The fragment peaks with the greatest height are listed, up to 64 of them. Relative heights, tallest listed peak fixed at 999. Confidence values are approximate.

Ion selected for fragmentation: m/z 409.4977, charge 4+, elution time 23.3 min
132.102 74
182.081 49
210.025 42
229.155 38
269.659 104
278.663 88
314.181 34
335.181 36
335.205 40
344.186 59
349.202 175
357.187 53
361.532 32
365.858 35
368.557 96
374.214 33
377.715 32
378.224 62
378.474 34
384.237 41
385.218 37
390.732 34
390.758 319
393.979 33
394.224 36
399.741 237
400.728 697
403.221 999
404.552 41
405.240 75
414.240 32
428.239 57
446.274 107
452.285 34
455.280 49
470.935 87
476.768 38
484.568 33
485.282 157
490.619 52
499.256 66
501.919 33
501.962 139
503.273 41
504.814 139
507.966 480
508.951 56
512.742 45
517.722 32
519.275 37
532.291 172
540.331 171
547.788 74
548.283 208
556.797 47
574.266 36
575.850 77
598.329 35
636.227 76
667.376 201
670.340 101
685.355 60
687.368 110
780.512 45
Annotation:
132.102,y1
269.659,b5-18(2+)
278.663,b5(2+)
314.181,b6(2+)
357.187,b3
384.237,y11(3+)
390.758,y7(2+)
405.240,prec-17(4+)
428.239,b8(2+)
446.274,y8-18(2+)
455.280,y8(2+)
476.768,b9(2+)
485.282,b4
501.962,b14(3+)
504.814,y9(2+)
540.331,y10(2+)
575.850,y11(2+)
780.512,y7
Best match: RAEKAAVEPPRLGKL (0.99)
Mods: none | Chemical formula: C72H127N23O20 | Monoisotopic mass: 1633.9628 Da | Precursor mass error: -0.7 ppm | Share of listed intensity explained: 26% | Cleavages seen: 8 of 14 | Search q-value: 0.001 | Source protein: Ribosome biogenesis protein NOP53 (CHLRE_07g348250v5, A0A2K3DL40) | Protein's organism: Chlamydomonas reinhardtii

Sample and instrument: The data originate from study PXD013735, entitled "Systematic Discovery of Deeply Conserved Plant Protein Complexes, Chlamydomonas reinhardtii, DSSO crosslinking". The sample derives from Chlamydomonas reinhardtii. Sample conditions: run type: fraction series; strain: UTEX 90; material: whole-cell native extract; treatment: DSSO crosslinking (0.5 mM, 1 hour); extract: size exclusion chromatography fraction of native extract; fraction: SEC fraction 14. The proteins had been digested by chymotrypsin. MS/MS on Orbitrap Fusion Lumos, fragmentation by CID.